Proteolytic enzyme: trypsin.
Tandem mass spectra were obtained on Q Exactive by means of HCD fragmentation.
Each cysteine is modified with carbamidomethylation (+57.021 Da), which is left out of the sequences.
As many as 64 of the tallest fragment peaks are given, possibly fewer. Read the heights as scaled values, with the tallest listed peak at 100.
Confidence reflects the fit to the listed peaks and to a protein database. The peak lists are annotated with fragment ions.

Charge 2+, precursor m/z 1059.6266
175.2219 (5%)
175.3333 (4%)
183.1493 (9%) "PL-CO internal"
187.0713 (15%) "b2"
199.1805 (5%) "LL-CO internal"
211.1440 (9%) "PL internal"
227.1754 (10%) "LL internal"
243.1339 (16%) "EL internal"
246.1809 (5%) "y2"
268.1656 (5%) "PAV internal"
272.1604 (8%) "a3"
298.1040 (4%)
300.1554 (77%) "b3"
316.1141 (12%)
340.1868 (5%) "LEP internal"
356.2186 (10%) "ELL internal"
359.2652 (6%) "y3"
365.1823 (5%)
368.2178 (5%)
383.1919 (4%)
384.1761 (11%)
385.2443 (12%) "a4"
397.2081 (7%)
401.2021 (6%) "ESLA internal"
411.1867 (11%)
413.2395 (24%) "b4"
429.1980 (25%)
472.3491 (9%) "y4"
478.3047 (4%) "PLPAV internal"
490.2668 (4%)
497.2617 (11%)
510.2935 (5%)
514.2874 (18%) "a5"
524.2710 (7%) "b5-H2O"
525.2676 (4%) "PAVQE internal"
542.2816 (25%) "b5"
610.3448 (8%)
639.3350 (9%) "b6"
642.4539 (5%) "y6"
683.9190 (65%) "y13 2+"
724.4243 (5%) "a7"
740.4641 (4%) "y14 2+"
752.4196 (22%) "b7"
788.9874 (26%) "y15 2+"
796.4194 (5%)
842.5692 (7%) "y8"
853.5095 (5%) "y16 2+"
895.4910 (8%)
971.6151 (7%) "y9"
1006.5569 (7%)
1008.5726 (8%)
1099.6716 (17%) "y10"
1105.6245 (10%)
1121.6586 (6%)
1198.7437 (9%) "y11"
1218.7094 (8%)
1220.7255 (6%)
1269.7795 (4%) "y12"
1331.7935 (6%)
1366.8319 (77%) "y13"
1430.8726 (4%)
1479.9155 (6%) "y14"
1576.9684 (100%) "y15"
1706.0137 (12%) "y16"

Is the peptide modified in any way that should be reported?
No.

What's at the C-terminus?
Lysine (K).

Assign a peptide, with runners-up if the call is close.
* GELLEPLPAVQESLAVLLVK 0.99

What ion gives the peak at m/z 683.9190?
m/z 683.9190 is identified as y13 2+, representing the last 13 residues (PAVQESLAVLLVK), charge 2+.

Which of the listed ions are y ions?
y2, y3, y4, y6, y8, y9, y10, y11, y12, y13, y14, y15 and y16.